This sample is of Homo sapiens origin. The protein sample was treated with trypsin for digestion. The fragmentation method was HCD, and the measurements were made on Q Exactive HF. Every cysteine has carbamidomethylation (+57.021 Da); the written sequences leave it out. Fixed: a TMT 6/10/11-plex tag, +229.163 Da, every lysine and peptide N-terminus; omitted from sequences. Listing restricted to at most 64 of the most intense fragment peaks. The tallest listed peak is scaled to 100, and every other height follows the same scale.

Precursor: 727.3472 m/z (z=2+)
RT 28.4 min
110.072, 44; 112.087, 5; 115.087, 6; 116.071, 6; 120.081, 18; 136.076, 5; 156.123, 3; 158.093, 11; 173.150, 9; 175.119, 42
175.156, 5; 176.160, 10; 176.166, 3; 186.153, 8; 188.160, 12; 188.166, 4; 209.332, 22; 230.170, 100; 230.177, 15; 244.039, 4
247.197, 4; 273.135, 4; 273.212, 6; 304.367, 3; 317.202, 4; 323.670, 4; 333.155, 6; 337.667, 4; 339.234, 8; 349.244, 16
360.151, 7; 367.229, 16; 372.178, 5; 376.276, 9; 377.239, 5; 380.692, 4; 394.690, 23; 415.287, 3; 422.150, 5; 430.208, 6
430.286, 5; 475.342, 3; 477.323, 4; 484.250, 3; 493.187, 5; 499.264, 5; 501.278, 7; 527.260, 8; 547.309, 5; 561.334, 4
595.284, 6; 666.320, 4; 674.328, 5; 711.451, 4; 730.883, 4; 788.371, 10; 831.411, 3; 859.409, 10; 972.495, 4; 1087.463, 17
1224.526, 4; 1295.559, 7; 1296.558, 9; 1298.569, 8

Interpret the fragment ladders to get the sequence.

For the precursor at m/z 727.3472 in charge state 2+, the neutral mass is 1452.680 Da.

y series (read from the C-terminus; start 19.018, water plus a proton):
y1 175.119: +156.101 = R
y ion 595.284: +420.165 = residues not identified by this step
y ion 666.320: +71.036 = A
y ion 1087.463: +421.143 = residues not identified by this step
MH+ - last y ion: 366.22 = H with the terminal +229.16

We read the b series from the N-terminus, starting from a proton (1.007):
b1 367.229: +366.222 = H with the terminal +229.16
b2 527.260: +160.031 = C(+57.02)
b3 674.328: +147.068 = F
b4 788.371: +114.043 = N
b5 859.409: +71.038 = A

The steps fix HCFNA[420.165 Da]R, where a mass stands for residues that they leave open.

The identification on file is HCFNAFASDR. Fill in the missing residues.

420.165 Da is FASD, whose residues add up to 420.164.
The whole peptide comes to 1452.677 Da, against 1452.680 measured.

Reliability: 99%
Annotation:
175.119  y1 +R
595.284  y5
666.320  y6 +A
1087.463  y9 +CFN
367.229  b1 +H
527.260  b2 +C
674.328  b3 +F
788.371  b4 +N
859.409  b5 +A
430.208  b5(2+)
158.093  y1-NH3
360.151  y3-NH3
339.234  a1
499.264  a2
831.411  a5
333.155  int FNA
422.150  int CFN
493.187  int CFNA
110.072  imm H
112.087  imm R-NH3
120.081  imm F
230.170  tag ion